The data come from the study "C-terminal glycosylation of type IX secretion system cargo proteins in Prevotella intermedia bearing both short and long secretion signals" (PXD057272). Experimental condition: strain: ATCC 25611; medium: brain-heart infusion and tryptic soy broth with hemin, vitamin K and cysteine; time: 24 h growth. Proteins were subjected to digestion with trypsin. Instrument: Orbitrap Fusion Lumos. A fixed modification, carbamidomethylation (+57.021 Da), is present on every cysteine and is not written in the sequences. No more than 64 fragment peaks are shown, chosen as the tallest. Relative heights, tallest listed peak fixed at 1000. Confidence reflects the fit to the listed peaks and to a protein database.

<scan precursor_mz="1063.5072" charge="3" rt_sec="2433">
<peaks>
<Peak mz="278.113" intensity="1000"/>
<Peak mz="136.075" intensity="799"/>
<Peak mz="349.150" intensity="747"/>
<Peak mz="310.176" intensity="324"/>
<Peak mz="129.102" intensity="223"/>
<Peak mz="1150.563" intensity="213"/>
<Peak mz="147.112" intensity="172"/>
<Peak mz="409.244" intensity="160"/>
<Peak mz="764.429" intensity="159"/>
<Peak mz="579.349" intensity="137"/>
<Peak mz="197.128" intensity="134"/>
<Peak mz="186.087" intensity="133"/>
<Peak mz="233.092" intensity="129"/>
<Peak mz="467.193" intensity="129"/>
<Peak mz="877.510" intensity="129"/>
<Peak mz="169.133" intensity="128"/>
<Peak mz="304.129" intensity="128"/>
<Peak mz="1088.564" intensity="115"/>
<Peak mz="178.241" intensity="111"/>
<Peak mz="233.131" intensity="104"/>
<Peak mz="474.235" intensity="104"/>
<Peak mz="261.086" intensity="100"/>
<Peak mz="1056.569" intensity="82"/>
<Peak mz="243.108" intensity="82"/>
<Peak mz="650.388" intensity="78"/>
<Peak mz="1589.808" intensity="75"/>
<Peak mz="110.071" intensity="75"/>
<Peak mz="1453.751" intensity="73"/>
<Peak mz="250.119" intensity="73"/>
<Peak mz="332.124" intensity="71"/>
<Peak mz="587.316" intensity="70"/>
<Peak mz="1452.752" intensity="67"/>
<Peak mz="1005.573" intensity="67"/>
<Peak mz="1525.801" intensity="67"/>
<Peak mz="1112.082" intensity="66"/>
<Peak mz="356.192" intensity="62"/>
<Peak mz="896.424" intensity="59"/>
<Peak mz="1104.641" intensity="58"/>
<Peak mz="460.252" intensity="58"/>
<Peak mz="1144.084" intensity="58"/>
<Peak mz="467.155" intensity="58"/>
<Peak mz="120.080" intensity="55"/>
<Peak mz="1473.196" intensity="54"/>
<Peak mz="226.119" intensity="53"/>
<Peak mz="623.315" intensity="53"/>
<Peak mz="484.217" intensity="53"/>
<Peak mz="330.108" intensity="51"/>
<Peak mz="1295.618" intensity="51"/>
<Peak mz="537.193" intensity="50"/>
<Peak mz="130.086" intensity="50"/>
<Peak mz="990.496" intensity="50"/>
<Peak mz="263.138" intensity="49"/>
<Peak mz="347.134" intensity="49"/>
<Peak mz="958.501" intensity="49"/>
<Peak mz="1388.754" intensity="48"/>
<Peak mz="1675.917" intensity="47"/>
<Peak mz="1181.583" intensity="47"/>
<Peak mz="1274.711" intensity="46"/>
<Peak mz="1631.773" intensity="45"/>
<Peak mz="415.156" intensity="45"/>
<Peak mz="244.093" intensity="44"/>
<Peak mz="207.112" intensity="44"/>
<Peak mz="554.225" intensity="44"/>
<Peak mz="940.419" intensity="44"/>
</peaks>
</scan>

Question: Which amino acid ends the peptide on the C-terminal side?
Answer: Lysine, symbol K.

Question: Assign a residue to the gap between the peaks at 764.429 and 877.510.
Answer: A difference of 113.081 is observed; it matches leucine or isoleucine (L/I), residue mass 113.084.

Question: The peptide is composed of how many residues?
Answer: Residue count: 28.

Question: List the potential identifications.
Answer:
* YNAYSNGDQPVYNIHNSM(ox)VQLNAGIVYK (confidence 99%)

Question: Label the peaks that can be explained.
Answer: y1 (147.112); y2 (310.176); y3 (409.244); y5 (579.349); y6 (650.388); y7 (764.429); y8 (877.510); y9 (1005.573); y10 (1104.641); y13 (1452.752); y14 (1589.808); y17(2+) (990.496); y19(2+) (1088.564); b2 (278.113); b3 (349.150); y1-18 (129.102); y1-17 (130.086); y12-64 (1274.711); y13-64 (1388.754); y14-64 (1525.801); y17-64(2+) (958.501); y19-64(2+) (1056.569); y20-17(2+) (1144.084); b2-17 (261.086); b3-17 (332.124); a2 (250.119); PV-28 internal (169.133); NA internal (186.087); PV internal (197.128); QP internal (226.119); NAG internal (243.108); DQ internal (244.093); VY internal (263.138); QLN internal (356.192); NGDQ internal (415.156); PVYN internal (474.235); PVYNI internal (587.316); imm H (110.071); imm Y (136.075); y13 iso1 (1453.751)

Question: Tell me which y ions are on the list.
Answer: y1, y2, y3, y5, y6, y7, y8, y9, y10, y13, y14, y17 and y19.

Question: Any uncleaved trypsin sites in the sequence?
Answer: Count: 0.